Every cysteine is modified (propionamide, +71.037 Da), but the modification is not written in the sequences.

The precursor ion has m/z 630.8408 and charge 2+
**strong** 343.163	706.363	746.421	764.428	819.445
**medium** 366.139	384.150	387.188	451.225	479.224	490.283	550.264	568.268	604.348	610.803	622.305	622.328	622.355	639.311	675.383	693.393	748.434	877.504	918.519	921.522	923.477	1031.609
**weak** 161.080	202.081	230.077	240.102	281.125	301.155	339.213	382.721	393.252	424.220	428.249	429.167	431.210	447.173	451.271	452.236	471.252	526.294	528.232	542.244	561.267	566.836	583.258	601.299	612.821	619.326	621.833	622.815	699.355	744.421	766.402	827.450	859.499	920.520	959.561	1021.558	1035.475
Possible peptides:
1. NDLVISETELK 0.99
PTMs: none; Chemical formula: C54H93N13O21; Calculated monoisotopic mass: 1259.6609 Da; Precursor mass error: +4.9 ppm; Cleavages seen: 6 of 10; Source protein: Adenylyl cyclase-associated protein 2 (CAP2, P40123); Taxon: Homo sapiens; Measured neutral mass: 1259.667 Da; Stretches of unproven order: N1-D2, T8-K11
Explained peaks: y4 (490.283) | y5 (619.326) | y6 (706.363) | y7 (819.445) | y8 (918.519) | y9 (1031.609) | b2 (230.077) | b3 (343.163) | b4-18 (424.220) | a2 (202.081) | precursor-18^2 (621.833) | precursor-17^2 (622.328) | int SETE (447.173)

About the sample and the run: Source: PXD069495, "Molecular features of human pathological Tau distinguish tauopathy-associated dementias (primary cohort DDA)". The sample was prepared from Homo sapiens. Conditions of this sample: material: cerebral cortex; clinical group: Alzheimer disease; extract: sarkosyl-insoluble fraction. The protease here was trypsin. These spectra were measured on timsTOF Pro.